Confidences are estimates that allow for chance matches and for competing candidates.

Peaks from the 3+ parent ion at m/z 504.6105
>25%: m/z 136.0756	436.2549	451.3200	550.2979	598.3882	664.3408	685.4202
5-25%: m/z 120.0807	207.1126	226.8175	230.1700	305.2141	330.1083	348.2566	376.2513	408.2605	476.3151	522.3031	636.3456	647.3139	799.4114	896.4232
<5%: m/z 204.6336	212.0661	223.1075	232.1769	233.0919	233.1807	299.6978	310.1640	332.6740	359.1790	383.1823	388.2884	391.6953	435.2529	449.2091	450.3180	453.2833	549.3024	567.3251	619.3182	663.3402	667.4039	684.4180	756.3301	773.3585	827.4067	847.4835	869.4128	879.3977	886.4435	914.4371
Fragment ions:
y1: 451.3200
y2: 598.3882
y2^2: 299.6978
y3: 685.4202
b1: 436.2549
b2: 550.2979
b3: 664.3408
b4: 827.4067
b5: 914.4371
y3-18: 667.4039
b3-17: 647.3139
b5-18: 896.4232
a1: 408.2605
a2: 522.3031
a3: 636.3456
a4: 799.4114
a5: 886.4435
imm F: 120.0807
imm Y: 136.0756
whole tag: 305.2141
Match: [+304.2071]-MNNYSFK[+304.2071]
How sure: confident
Modified residues: a TMTpro tag on the N-terminus and a TMTpro tag on K7; Matched intensity: 79%; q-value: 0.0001; Taxon: Bdellovibrio bacteriovorus; Neutral mass: 1510.810 Da

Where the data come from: Sample organism: Bdellovibrio bacteriovorus HD100. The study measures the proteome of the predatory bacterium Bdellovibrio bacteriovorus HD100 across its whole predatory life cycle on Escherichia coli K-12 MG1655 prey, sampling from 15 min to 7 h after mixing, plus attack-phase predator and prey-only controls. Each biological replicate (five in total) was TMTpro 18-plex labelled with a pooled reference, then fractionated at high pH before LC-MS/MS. Experimental condition: strain: HD100 and K-12 MG1655; material: cell pellet; genotype: wild type; medium: Ca/HEPES buffer. The sample was digested using trypsin. The experiment used Orbitrap Fusion Lumos as its mass spectrometer.